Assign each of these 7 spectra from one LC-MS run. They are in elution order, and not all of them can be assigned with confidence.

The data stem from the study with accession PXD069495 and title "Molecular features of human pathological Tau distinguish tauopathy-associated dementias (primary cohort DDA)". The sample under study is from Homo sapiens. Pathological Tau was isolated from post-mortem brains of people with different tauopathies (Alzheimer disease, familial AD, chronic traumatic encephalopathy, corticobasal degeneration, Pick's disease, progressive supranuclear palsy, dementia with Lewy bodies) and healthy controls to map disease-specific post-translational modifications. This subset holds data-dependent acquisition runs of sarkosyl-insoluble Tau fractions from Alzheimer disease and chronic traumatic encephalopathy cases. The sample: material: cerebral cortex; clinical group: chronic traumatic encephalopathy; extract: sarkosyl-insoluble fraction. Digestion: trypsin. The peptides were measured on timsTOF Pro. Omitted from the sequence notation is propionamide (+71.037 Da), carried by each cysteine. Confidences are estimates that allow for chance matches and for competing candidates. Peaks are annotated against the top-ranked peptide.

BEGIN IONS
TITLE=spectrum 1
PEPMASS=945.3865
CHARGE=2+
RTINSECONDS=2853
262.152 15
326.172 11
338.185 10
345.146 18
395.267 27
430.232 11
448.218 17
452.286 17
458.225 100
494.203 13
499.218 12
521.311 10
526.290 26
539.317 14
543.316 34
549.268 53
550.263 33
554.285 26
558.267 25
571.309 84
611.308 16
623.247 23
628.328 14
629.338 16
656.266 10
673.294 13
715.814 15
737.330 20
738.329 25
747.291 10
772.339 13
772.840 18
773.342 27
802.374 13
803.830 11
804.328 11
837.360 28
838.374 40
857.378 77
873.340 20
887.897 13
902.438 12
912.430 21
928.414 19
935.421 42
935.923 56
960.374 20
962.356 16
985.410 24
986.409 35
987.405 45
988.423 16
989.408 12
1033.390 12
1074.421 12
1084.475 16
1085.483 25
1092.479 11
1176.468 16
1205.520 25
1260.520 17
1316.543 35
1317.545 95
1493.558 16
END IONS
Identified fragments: 338.185 = y2, 558.267 = y4, 673.294 = y5, 857.378 = y7, 928.414 = y8, 1205.520 = y11, 962.356 = b8, 1033.390 = b9, 656.266 = y5-NH3
Match: YQDN(deam)YGGYAPSDGYYR
Match confidence: 0.55
Alternative assignments: YQ(deam)DNYGGYAPSDGYYR 0.25
Measured neutral mass: 1888.758 Da

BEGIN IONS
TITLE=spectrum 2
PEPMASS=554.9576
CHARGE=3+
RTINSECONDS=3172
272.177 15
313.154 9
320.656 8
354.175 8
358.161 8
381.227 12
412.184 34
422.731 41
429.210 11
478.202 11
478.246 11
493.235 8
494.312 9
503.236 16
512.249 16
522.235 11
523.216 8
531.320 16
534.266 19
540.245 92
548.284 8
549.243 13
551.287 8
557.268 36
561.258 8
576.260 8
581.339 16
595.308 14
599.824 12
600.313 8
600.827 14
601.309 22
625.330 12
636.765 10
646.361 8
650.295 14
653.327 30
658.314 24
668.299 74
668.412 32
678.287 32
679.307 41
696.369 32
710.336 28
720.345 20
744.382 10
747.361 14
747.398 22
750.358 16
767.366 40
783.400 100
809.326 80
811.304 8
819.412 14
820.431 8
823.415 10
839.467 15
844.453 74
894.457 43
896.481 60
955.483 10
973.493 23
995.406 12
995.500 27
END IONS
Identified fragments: 381.227 = y3, 494.312 = y4, 581.339 = y5, 696.369 = y6, 783.400 = y7, 896.481 = y8, 412.184 = b5, 540.245 = b6, 668.299 = b7, 767.366 = b8, 710.336 = b14^2+, 522.235 = b6-H2O, 523.216 = b6-NH3, 650.295 = b7-H2O, 750.358 = b15-NH3^2+, 512.249 = a6, 354.175 = int T(-h2o)AAQ
Match: DAT(-h2o)AAQQVLSDSLHPK
Match confidence: 0.55
Alternative assignments: D(-h2o)ATAAQQVLSDSLHPK 0.35
Measured neutral mass: 1661.851 Da

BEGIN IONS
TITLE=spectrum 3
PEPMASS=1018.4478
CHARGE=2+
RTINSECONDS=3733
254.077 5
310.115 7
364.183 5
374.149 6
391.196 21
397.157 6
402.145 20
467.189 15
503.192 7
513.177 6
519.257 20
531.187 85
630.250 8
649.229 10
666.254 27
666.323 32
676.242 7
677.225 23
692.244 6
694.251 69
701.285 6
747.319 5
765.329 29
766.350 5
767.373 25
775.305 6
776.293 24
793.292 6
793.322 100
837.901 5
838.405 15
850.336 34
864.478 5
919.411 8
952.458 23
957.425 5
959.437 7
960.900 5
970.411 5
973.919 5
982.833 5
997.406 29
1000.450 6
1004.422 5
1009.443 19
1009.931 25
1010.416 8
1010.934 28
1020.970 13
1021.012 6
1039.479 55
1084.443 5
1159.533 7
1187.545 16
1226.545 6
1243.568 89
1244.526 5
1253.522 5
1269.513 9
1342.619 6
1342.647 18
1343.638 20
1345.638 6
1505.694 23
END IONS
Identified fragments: 391.196 = y3, 519.257 = y4, 666.323 = y5, 767.373 = y6, 838.405 = y7, 952.458 = y8, 1039.479 = y9, 1243.568 = y11, 1342.647 = y12, 1505.694 = y13, 402.145 = b4, 531.187 = b5, 694.251 = b6, 793.322 = b7, 850.336 = b8, 997.406 = b9, 1084.443 = b10, 1269.513 = b12, 1226.545 = y11-NH3, 513.177 = b5-H2O, 676.242 = b6-H2O, 677.225 = b6-NH3, 775.305 = b7-H2O, 776.293 = b7-NH3, 374.149 = a4, 503.192 = a5, 666.254 = a6, 765.329 = a7, 1009.443 = parent-H2O^2+, 1009.931 = parent-NH3^2+
Match: (fo)-MAGNEYVGFSNATFQSER
Match confidence: 0.75
Measured neutral mass: 2034.881 Da

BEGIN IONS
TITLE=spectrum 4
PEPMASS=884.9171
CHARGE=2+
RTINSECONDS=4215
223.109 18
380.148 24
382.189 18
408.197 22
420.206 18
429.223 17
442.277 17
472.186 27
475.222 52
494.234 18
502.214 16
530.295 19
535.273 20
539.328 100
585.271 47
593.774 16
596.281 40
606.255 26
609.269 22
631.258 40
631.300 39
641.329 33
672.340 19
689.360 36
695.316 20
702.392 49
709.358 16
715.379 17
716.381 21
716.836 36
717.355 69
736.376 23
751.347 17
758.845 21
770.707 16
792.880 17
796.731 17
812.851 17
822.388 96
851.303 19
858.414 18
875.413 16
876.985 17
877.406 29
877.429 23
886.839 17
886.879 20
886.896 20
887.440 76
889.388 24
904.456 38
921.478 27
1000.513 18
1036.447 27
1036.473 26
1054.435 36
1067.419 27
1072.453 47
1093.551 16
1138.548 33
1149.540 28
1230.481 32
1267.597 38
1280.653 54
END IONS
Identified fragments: 442.277 = y4, 539.328 = y5, 702.392 = y6, 904.456 = y8, 1138.548 = y10, 1267.597 = y11, 502.214 = b4, 631.258 = b5, 1067.419 = b9, 1230.481 = b10
Match: PMCVESFSDYPPLGR
Match confidence: 0.75
Measured neutral mass: 1767.820 Da

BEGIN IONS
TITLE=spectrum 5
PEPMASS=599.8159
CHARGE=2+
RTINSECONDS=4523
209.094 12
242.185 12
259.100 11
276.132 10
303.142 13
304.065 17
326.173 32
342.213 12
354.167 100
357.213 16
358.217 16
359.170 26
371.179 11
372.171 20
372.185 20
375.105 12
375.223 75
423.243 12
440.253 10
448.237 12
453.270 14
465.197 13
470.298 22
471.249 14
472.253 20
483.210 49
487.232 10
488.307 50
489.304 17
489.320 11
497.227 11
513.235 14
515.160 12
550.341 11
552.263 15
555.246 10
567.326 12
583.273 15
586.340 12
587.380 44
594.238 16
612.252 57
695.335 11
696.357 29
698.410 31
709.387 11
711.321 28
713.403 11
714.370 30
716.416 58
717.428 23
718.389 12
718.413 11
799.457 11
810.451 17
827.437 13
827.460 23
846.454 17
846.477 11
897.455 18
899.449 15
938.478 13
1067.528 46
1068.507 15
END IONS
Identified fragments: 375.223 = y3, 488.307 = y4, 587.380 = y5, 716.416 = y6, 354.167 = b3, 483.210 = b4, 612.252 = b5, 711.321 = b6, 1067.528 = b9, 357.213 = y3-H2O, 470.298 = y4-H2O, 698.410 = y6-H2O, 827.460 = y7-H2O, 465.197 = b4-H2O, 594.238 = b5-H2O, 326.173 = a3, 242.185 = int IK, 471.249 = int LEEV
Match: (pyro)-EELEEVIKDI
Match confidence: 0.75
Measured neutral mass: 1197.617 Da

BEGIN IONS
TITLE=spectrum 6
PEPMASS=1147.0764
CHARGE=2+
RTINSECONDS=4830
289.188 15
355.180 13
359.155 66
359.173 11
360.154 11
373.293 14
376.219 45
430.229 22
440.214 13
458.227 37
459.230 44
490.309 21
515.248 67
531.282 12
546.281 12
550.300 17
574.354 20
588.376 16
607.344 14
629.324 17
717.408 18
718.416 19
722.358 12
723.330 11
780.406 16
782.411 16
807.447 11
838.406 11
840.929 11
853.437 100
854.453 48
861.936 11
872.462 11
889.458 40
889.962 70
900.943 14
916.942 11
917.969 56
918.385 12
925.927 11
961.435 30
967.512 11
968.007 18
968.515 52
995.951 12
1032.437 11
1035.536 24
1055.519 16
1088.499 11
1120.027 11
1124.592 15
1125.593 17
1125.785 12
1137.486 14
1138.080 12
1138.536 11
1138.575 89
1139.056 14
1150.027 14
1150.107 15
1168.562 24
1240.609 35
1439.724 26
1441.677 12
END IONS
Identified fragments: 289.188 = y3, 376.219 = y4, 588.376 = y6, 717.408 = y7, 1168.562 = y10, 1439.724 = y13, 840.929 = y15^2+, 889.458 = y16^2+, 917.969 = y17^2+, 967.512 = y18^2+, 359.155 = b4, 458.227 = b5, 515.248 = b6, 853.437 = b9, 1124.592 = b12, 440.214 = b5-H2O, 722.358 = b8-H2O, 723.330 = b8-NH3, 1035.536 = b11-H2O, 430.229 = a5, 1138.080 = parent-NH3^2+, 718.416 = y7 13C, 889.962 = y16^2+ 13C, 968.007 = y18^2+ 13C, 1125.593 = b12 13C, 1138.575 = parent-NH3^2+ 13C
Match: ATDAVGPQLSLANCYEVLSAAK via the M+1 peak
Match confidence: 0.90
Measured neutral mass: 2292.138 Da (M+1 peak)

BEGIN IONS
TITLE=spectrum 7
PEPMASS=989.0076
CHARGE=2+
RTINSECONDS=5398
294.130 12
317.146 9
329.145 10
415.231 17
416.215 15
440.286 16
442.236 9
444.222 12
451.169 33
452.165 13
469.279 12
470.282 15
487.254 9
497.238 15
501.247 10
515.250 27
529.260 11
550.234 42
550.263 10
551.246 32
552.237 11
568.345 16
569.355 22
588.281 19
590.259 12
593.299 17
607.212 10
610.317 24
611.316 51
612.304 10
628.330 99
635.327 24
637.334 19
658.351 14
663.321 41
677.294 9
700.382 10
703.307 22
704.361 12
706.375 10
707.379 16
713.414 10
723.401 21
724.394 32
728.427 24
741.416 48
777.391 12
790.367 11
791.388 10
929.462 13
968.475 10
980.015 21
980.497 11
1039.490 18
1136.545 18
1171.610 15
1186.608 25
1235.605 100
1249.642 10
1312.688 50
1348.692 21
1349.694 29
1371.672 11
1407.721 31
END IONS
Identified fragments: 501.247 = y3, 588.281 = y4, 703.307 = y5, 929.462 = y7, 1186.608 = y10, 317.146 = b3, 416.215 = b4, 590.259 = b5, 677.294 = b6, 790.367 = b7, 1371.672 = b13-NH3
Match: TSQVCSLGSLLLDSYYR via the M+1 peak
Match confidence: 0.85
Measured neutral mass: 1976.001 Da (M+1 peak)